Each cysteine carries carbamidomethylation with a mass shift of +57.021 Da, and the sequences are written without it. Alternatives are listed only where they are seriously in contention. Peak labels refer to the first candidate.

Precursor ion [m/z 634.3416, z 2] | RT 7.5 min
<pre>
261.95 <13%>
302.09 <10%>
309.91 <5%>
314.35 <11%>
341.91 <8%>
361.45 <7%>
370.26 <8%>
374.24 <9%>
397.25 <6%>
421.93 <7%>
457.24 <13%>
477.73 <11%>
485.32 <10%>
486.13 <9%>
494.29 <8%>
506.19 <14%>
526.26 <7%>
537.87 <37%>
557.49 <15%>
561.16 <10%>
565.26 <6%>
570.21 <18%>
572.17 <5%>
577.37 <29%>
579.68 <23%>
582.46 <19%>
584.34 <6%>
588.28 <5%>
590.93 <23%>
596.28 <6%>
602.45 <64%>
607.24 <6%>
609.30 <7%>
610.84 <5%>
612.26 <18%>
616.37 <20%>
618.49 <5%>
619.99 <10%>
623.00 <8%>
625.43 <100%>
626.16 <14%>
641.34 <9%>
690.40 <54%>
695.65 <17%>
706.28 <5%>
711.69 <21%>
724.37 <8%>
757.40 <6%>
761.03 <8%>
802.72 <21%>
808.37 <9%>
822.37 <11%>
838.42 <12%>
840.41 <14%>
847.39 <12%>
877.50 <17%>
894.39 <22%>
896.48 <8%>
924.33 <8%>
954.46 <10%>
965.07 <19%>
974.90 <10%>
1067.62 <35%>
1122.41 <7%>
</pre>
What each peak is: 374.24 y3 | 582.46 y5 | 711.69 y6 | 840.41 y7 | 954.46 y8 | 477.73 y8++ | 1067.62 y9 | 590.93 y10++ | 314.35 b3 | 557.49 b5 | 757.40 b7 | 894.39 b8 | 494.29 y4-NH3 | 565.26 y5-NH3 | 877.50 b8-NH3 | 625.43 prec-H2O++
Putative peptide: SLLNEEAHKAR (0.99)
Chemical formula: C53H90N18O18
Intensity explained: 34%
Bonds covered: 8 of 10
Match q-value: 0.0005
From protein: Aldehyde dehydrogenase, dimeric NADP-preferring (Aldh3a1, P11883)
Location: 432-442
Measured neutral mass: 1266.669 Da
Order not shown by the fragments: K9-R11

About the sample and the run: The origin of the sample is Rattus norvegicus. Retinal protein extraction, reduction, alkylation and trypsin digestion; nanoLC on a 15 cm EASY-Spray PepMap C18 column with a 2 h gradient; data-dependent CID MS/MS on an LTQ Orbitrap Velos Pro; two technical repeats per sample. Conditions of this sample: strain: Brown Norway; material: retina; health: ocular hypertension; treatment: hypertonic saline episcleral vein injection; time: 3 weeks after ocular hypertension. Proteins were digested with trypsin. Acquired on LTQ Orbitrap Velos. Expect fragment mass errors of up to 0.5 m/z.